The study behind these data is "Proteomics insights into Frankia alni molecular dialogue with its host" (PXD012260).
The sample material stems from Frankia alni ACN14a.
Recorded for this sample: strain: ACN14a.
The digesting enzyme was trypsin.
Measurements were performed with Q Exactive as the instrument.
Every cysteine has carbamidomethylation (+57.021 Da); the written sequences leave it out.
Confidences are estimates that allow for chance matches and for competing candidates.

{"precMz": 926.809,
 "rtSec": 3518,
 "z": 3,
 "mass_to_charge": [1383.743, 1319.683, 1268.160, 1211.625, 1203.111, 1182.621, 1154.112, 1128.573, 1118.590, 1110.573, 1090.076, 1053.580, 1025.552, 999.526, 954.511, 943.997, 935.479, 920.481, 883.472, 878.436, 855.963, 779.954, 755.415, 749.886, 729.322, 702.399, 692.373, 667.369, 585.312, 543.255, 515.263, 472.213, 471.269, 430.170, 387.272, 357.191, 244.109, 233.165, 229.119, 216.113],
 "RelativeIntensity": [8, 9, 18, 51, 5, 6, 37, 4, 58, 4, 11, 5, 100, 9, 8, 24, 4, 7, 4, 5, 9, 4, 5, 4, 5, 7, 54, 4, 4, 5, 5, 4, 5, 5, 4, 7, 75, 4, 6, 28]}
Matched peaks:
m/z 387.27: y3
m/z 702.40: y5
m/z 999.53: y8
m/z 1128.57: y9
m/z 1383.74: y11
m/z 692.37: y11++
m/z 749.89: y12++
m/z 855.96: y14++
m/z 920.48: y15++
m/z 1025.55: y17++
m/z 1090.08: y18++
m/z 1118.59: y19++
m/z 1154.11: y20++
m/z 1211.63: y21++
m/z 1268.16: y22++
m/z 244.11: b2
m/z 357.19: b3
m/z 472.21: b4
m/z 543.26: b5
m/z 729.32: b7
m/z 1110.57: y9-H2O
m/z 1203.11: y21-NH3++
m/z 216.11: a2
m/z 515.26: a5
m/z 229.12: LD internal
m/z 667.37: PIELVD internal
Best match: GWLDAGEPIELVDVREPAEWEIVR (high)
Modifications: none | Chemical formula: C126H192N32O39 | Monoisotopic mass: 2777.4024 Da | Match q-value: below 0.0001 | Source protein: Probable adenylyltransferase/sulfurtransferase MoeZ (moeB, Q0RD00) | Species: Frankia alni | Observed mass: 2777.405 Da | Order not fixed by the main ion series: G1-W2, P8-I9, L11-V12, V14-R15, P17-E19, W20-E21, I22-R24